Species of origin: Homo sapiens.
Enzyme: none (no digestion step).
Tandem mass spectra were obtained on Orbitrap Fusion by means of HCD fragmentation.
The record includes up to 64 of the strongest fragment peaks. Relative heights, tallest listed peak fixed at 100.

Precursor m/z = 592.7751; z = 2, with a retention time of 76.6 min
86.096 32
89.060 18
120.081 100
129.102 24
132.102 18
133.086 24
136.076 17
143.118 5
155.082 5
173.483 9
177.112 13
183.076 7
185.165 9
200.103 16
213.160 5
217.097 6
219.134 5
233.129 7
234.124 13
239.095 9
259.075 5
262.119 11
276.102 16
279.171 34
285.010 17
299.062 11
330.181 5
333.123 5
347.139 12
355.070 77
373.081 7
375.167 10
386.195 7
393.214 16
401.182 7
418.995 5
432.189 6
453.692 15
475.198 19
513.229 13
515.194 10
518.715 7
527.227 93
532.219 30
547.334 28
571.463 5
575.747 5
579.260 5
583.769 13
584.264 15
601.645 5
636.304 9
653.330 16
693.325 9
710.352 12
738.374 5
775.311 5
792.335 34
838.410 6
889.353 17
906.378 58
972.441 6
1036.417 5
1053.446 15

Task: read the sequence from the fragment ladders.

A neutral mass of 1183.536 Da follows from the precursor at m/z 592.7751 with charge 2+.

y ions in order from the C-terminus, measured from water plus a proton (19.018):
y1 132.102: +113.084 = L/I
y2 279.171: +147.069 = F
y3 393.214: +114.043 = N
y5 653.330: +260.116 = a mass that would fit L/I + M(+15.99), or P + Y
y6 710.352: +57.022 = G
y7 838.410: +128.058 = Q
What remains between the final y ion and the whole peptide (MH+)? 346.13 = a gap, left open

b ladder (N-terminus first), start = proton (1.007):
b2 200.103: +199.096 = a mass that would fit A + Q
b3 347.139: +147.036 = M(+15.99)
b4 475.198: +128.059 = Q
b5 532.219: +57.021 = G
b7 792.335: +260.116 = a mass that would fit L/I + M(+15.99), or P + Y
b8 906.378: +114.043 = N
b9 1053.446: +147.068 = F
Last b -> MH+ - H2O (whole peptide): 113.09 = L/I

From these steps alone: [199.096 Da]M(+15.99)QG[260.116 Da]NFL. Leu and Ile weigh the same, so both are written L.

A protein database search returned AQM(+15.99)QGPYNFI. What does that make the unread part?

- AQ: calculated 199.096, observed 199.096
- PY: calculated 260.116, observed 260.116
Its calculated mass is 1183.533 Da, and the precursor gives 1183.536.

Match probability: 0.99
Assignments: y(1) (132.102), y(2) (279.171), y(3) (393.214), y(5) (653.330), y(6) (710.352), y(7) (838.410), b(2) (200.103), b(3) (347.139), b(4) (475.198), b(5) (532.219), b(7) (792.335), b(8) (906.378), b(9) (1053.446), y(5)-NH3 (636.304), y(6)-NH3 (693.325), b(2)-NH3 (183.076), b(5)-NH3 (515.194), b(7)-NH3 (775.311), b(8)-NH3 (889.353), b(9)-NH3 (1036.417), p-H2O 2+ (583.769), p-NH3 2+ (584.264), internal GP (155.082), internal NF-CO (234.124), internal NF (262.119), internal QM(+15.99) (276.102), internal M(+15.99)QG (333.123), internal PYN (375.167), internal GPYN (432.189), immonium L/I (86.096), immonium F (120.081), immonium Y (136.076)